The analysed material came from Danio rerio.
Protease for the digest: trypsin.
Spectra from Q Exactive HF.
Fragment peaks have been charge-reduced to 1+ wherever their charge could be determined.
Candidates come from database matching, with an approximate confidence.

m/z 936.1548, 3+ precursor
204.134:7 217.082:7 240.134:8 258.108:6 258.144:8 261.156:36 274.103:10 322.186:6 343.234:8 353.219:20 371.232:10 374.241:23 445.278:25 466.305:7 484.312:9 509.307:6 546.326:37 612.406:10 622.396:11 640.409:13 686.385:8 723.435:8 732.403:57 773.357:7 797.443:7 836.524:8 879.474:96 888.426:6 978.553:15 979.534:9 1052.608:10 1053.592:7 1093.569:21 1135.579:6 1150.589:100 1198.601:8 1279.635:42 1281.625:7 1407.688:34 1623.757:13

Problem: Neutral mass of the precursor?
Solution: 2805.443 Da, i.e. (m/z − 1.00728) × 3.

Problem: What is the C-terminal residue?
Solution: Lysine, i.e. K.

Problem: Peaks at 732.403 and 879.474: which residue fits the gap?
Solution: Peak-to-peak difference 147.071; matches phenylalanine (F), residue mass 147.068.

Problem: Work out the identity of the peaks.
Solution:
204.134: y2
217.082: internal SE
240.134: b3-18
258.108: internal EGA
258.144: b3
261.156: y3
274.103: internal SEG
343.234: a4
353.219: b4-18
371.232: b4
374.241: y4
445.278: y5
466.305: b5-18
484.312: b5
546.326: y6
612.406: a7
622.396: b7-18
640.409: b7
723.435: b8-18
732.403: y7
836.524: b9-18
879.474: y8
978.553: y9
1052.608: b11-18
1093.569: y10
1150.589: y11
1279.635: y12
1407.688: y14
1623.757: y16

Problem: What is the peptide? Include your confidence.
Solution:
- LGSILGVTLSEISEGAEGDVFWTALGGK (confidence 0.99)

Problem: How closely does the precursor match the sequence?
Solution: -0.4 ppm, based on a calculated m/z of 936.1552.